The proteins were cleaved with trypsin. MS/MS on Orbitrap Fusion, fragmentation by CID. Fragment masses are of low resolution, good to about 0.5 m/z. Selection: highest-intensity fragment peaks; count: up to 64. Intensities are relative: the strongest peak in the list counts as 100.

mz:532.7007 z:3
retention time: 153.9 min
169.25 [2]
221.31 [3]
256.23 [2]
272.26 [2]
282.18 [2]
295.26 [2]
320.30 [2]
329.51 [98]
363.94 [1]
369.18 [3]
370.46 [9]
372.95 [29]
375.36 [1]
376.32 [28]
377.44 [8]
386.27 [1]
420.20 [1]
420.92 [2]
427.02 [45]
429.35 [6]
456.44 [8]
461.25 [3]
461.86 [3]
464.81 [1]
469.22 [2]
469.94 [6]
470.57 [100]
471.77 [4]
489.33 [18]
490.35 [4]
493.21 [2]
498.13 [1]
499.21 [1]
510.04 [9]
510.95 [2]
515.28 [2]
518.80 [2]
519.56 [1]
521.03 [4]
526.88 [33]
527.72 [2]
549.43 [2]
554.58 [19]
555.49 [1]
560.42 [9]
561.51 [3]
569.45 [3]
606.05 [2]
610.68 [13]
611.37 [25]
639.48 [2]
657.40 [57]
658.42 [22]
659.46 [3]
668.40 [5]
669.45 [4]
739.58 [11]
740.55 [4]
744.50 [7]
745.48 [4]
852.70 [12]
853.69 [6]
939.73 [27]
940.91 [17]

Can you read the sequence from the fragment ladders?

The precursor ion (m/z 532.7007, charge 3+) has a neutral mass of 1595.080 Da.

y fragments, read from the C-terminus, starting with one water and one proton (19.018):
y1 376.32: +357.30 = K(+229.16)
y2 489.33: +113.01 = L/I
y3 560.42: +71.09 = A
y4 657.40: +96.98 = P
y5 744.50: +87.10 = S
Difference between MH+ and the last y ion: 851.59 = a gap that this step does not resolve

b ions read from the N-terminal end; the starting point is a proton (1.007):
b2 456.44: +455.43 = possibly E + P, or L/I + L/I, after taking off the terminal +229.16 (order not shown)
b3 569.45: +113.01 = L/I
b4 668.40: +98.95 = V
b5 739.58: +71.18 = A
b6 852.70: +113.12 = L/I
b7 939.73: +87.03 = S

Reading, N- to C-terminus: [gap 455.43]LVALSPALK[TMT6plex] (unresolved stretches are given as masses). L is written for L/I.

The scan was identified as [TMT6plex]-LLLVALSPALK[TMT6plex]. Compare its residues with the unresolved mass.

[TMT6plex]-LL weighs 455.331, for the gap of 455.43.
The whole peptide comes to 1595.079 Da, against 1595.080 measured.

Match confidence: 99%
Peak labels:
470.57	b7^2
329.51	y4^2
657.40	y4
427.02	b6^2
526.88	prec-H2O^3
372.95	y5^2
376.32	y1
939.73	b7
611.37	b10^2
658.42	y4 isotope
554.58	b9^2
489.33	y2
940.91	b7 isotope
852.70	b6
739.58	b5
370.46	b5^2
510.04	b8-H2O^2
560.42	y3
377.44	y1 isotope
456.44	b2
744.50	y5
429.35	y6^2
853.69	b6 isotope
668.40	b4
740.55	b5 isotope
490.35	y2 isotope
745.48	y5 isotope
561.51	y3 isotope
569.45	b3